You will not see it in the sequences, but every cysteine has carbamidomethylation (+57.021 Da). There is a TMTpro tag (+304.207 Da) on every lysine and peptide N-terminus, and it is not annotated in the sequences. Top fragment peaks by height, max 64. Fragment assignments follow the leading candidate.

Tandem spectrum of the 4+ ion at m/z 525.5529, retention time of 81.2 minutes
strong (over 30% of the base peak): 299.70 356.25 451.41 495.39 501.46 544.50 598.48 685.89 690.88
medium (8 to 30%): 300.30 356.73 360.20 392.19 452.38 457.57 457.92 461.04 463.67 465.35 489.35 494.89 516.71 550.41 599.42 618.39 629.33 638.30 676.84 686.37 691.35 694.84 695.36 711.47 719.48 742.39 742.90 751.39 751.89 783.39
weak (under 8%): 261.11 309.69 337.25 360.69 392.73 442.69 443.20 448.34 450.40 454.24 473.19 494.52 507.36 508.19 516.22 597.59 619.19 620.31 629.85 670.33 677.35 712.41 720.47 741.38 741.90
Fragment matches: 299.70 = y2++ | 356.25 = y3++ | 451.41 = y1 | 452.38 = y1 isotope | 489.35 = b2 | 598.48 = y2 | 599.42 = y2 isotope | 618.39 = b3 | 619.19 = b3 isotope | 629.33 = b9-H2O++ | 638.30 = b9++ | 685.89 = b10-H2O++ | 690.88 = y9++ | 694.84 = b10++ | 711.47 = y3 | 712.41 = y3 isotope | 719.48 = b4 | 720.47 = b4 isotope | 741.38 = y10++ | 751.39 = b11++
Top hit: AIETPDDQTIIFK (confidence 99%)
Calculated mass: 2098.1807 Da | Precursor mass error: +0.8 ppm | Matched intensity: 48% | Bonds covered: 7 of 12 | Measured neutral mass: 2098.182 Da | Order not fixed by the main ion series: A1-I2, P5-T9

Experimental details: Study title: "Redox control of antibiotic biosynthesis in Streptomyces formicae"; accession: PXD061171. Origin (species): Streptomyces formicae. Recorded for this sample: material: whole-cell biomass; medium: SFM agar; time: 5 days growth. Proteolysis was carried out with trypsin. Recorded with CID fragmentation (instrument: Orbitrap Eclipse). Low-resolution MS/MS; allow 0.5 m/z on fragment masses.